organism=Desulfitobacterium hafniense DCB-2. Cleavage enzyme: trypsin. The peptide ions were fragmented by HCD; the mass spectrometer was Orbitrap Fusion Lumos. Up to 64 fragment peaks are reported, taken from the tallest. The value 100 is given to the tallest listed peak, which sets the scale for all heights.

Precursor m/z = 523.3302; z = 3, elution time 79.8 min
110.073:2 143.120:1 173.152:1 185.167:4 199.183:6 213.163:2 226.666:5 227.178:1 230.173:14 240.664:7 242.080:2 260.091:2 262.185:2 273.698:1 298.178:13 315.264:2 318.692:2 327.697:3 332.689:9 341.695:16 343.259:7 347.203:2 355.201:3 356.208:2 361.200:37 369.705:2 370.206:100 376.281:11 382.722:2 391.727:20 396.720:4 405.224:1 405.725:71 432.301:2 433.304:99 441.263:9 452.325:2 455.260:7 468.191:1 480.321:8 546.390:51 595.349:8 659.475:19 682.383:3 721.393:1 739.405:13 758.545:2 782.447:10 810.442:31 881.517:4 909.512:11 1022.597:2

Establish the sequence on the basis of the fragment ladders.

With a charge of 3+, the precursor at m/z 523.3302 amounts to 1566.969 Da as a neutral molecule.

From a start of water plus a proton (19.018), the y ions read from the C-terminal end:
y1 376.281: +357.263 = K(+229.16)
y2 433.304: +57.023 = G
y3 546.390: +113.086 = L/I
y4 659.475: +113.085 = L/I
y5 758.545: +99.070 = V
Final y -> MH+: 809.43 = residues not identified by this step

With a proton (1.007) as the starting point, the b ladder from the N-terminus reads:
b1 343.259: +342.252 = L/I with the terminal +229.16
b2 480.321: +137.062 = H
b3 595.349: +115.028 = D
b4 682.383: +87.034 = S
b5 739.405: +57.022 = G
b6 810.442: +71.037 = A
b7 909.512: +99.070 = V
b8 1022.597: +113.085 = L/I
Between the last b ion and the whole peptide (MH+ - H2O): 527.37 = residues not identified by this step

Peptide matched to the spectrum: [TMT6plex]-LHDSGAVLLGK[TMT6plex], computed mass 1566.950 Da. The masses do not tell L from I, so that choice is not read from the ladders.

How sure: confident, 99%
Peaks accounted for: 370.206 = b5^2, 433.304 = y2, 405.725 = b6^2, 546.390 = y3, 361.200 = b5-H2O^2, 810.442 = b6, 659.475 = y4, 341.695 = b4^2, 230.173 = intact tag, 298.178 = b3^2, 739.405 = b5, 909.512 = b7, 376.281 = y1, 782.447 = a6, 332.689 = b4-H2O^2, 595.349 = b3, 480.321 = b2, 343.259 = b1, 240.664 = b2^2, 455.260 = b7^2, 199.183 = internal LL-CO, 396.720 = b6-H2O^2, 185.167 = internal VL-CO, 881.517 = a7, 682.383 = b4, 315.264 = a1, 110.073 = immonium H, 758.545 = y5, 1022.597 = b8, 242.080 = internal DSG-H2O, 213.163 = internal VL, 260.091 = internal DSG, 452.325 = a2, 227.178 = internal LL, 721.393 = b5-H2O, 273.698 = y3^2